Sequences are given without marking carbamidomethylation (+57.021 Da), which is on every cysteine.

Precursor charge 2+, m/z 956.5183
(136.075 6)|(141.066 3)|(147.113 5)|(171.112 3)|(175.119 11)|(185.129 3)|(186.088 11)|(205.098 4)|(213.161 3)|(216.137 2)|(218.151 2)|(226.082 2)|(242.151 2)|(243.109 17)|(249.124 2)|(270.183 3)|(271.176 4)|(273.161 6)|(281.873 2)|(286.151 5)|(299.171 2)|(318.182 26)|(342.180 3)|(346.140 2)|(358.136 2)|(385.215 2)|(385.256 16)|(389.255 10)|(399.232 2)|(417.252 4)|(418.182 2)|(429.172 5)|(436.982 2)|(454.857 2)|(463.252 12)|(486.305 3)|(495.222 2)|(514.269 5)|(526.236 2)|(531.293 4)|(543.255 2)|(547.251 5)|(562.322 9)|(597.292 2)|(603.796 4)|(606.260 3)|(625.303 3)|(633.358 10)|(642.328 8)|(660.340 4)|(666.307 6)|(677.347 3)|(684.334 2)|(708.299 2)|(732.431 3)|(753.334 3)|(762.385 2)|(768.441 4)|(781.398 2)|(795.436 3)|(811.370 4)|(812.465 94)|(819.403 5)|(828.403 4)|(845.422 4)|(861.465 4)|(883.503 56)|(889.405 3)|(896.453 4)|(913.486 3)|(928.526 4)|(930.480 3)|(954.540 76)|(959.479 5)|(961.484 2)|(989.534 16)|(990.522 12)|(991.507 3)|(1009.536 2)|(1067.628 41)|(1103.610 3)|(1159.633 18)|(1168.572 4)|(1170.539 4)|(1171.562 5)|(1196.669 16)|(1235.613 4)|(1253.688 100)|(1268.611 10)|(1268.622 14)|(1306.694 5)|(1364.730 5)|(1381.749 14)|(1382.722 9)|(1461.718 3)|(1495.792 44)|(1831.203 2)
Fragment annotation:
| m/z | ion |
|---|---|
| 175.12 | y1 +R |
| 385.26 | y3 +PI |
| 486.31 | y4 +T |
| 812.47 | y7 +PQT |
| 883.50 | y8 +A |
| 954.54 | y9 +A |
| 1067.63 | y10 +I |
| 1196.67 | y11 +E |
| 1253.69 | y12 +G |
| 1381.75 | y13 +Q |
| 1495.79 | y14 +N |
| 171.11 | b2 +LG |
| 318.18 | b3 +F |
| 417.25 | b4 +V |
| 531.29 | b5 +N |
| 845.42 | b8 +QGE |
| 271.18 | y2-NH3 |
| 795.44 | y7-NH3 |
| 1364.73 | y13-NH3 |
| 514.27 | b5-NH3 |
| 642.33 | b6-NH3 |
| 389.26 | a4 |
| 185.13 | internal IA |
| 186.09 | internal QG |
| 205.10 | internal GF |
| 243.11 | internal NQ |
| 342.18 | internal VNQ |
| 385.22 | internal EIAA |
| 429.17 | internal NQGE |
Match: LGFVNQGEIAAPQTTPIR
Match confidence: 99%
Modified residues: none; Calculated mass: 1911.0214 Da; Precursor error: +0.3 ppm; Share of listed intensity explained: 67%; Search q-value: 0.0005; Source protein: Probable acyltransferase FabY (fabY, A0A7H8UBI3); Protein positions: 120-137; Protein's organism: Enterobacter cloacae

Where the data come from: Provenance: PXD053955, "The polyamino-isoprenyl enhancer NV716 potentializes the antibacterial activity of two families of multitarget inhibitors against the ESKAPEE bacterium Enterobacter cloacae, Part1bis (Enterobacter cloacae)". Biological source: Enterobacter cloacae. Sample conditions: strain: ATCC 23355; material: cell lysate; extract: streptavidin enrichment of click-labelled proteins. Proteins were cut into peptides with trypsin. Instrument used: Q Exactive Plus. Charge deconvolution was applied to those fragments whose charge was readable.